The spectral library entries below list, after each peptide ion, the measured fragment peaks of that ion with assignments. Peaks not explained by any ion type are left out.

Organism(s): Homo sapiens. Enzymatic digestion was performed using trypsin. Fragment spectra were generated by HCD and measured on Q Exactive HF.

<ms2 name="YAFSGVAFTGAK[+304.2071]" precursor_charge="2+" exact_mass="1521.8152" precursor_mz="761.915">
<mz_values>120.081 136.076 191.118 207.113 219.113 228.135 235.108 244.129 274.119 292.129 305.215 306.145 315.166 363.167 382.176 391.198 451.321 498.236 522.358 526.231 579.379 680.427 827.496 880.525 898.534 997.599 1054.623 1141.654</mz_values>
<intensity_values>56 34 7 32 10 6 52 15 9 9 22 10 16 9 11 6 88 7 29 6 100 89 63 6 66 9 9 8</intensity_values>
<label>"imm. F" "imm. Y" "int(AF-CO)" "a2" "int(AF)" "int(GVA)" "b2" "int(SGV)" "int(FSG-H2O)" "int(FSG)" "cleaved tag" "int(AFS)" "int(SGVA)" "int(AFSG)" "b3" "int(FSGV)" "y1" "a5" "y2" "b5" "y3" "y4" "y5" "y6-H2O" "y6" "y7" "y8" "y9"</label>
</ms2>
Confidence: 0.99